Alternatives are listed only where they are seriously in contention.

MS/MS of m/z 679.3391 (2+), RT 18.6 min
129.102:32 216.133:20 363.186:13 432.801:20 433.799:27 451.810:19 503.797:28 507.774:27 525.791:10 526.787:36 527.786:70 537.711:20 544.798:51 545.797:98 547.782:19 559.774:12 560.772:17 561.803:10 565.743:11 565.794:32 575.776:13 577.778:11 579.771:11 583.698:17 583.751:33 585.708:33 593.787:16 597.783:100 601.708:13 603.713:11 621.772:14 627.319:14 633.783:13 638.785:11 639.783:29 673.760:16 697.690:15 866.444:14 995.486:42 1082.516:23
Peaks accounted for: {"y3": 363.186, "b7": 627.319, "b10": 866.444, "b11": 995.486, "b12": 1082.516}
Best candidate: SAPRSGAPAAESKE
ID confidence: 0.90
Molecular formula: C55H92N18O22
Monoisotopic mass: 1356.6634 Da
Error: +0.2 ppm
Intensity explained: 10%
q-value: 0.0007
Protein's organism: Homo sapiens
Neutral mass: 1356.664 Da

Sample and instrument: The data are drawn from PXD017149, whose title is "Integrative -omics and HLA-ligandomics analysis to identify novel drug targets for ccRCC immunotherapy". Sample species: Homo sapiens. Recorded for this sample: material: tumor tissue; clinical group: clear cell renal cell carcinoma; extract: HLA class II peptides (Tü39 and L243 immunoprecipitation). Enzyme: none (no digestion step). The peptide ions were fragmented by HCD; the mass spectrometer was LTQ Orbitrap.